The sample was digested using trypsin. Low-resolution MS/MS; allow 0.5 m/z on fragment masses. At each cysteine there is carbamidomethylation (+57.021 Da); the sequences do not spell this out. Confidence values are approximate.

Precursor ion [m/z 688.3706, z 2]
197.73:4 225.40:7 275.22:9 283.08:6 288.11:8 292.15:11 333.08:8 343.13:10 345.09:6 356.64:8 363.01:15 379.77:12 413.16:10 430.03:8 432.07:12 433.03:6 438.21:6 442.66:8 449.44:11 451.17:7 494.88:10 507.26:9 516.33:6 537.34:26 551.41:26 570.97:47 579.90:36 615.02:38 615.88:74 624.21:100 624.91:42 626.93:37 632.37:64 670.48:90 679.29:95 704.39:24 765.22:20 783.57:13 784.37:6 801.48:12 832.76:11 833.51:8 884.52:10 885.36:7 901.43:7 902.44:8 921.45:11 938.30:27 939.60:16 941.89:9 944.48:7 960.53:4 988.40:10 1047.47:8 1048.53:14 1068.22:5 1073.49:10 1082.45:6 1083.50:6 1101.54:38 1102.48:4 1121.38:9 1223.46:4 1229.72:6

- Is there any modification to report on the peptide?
  No reportable modification.

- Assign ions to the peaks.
  y2 275.22 | y3 438.21 | y5 704.39 | y7 960.53 | y8 1047.47 | b7 801.48 | b8 938.30 | b9 1101.54 | b9^2+ 551.41 | b10 1229.72 | b8-NH3 921.45 | b9-H2O 1083.50 | a5 516.33 | precursor-H2O^2+ 679.29 | b9 isotope 1102.48

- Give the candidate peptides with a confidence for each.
  1) ISQSQKEHYKK (prob. 0.99)

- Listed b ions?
  b7, b8, b9 and b10.

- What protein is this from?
  Nucleolar transcription factor 1 (UBTF, P17480), residues 607 to 617.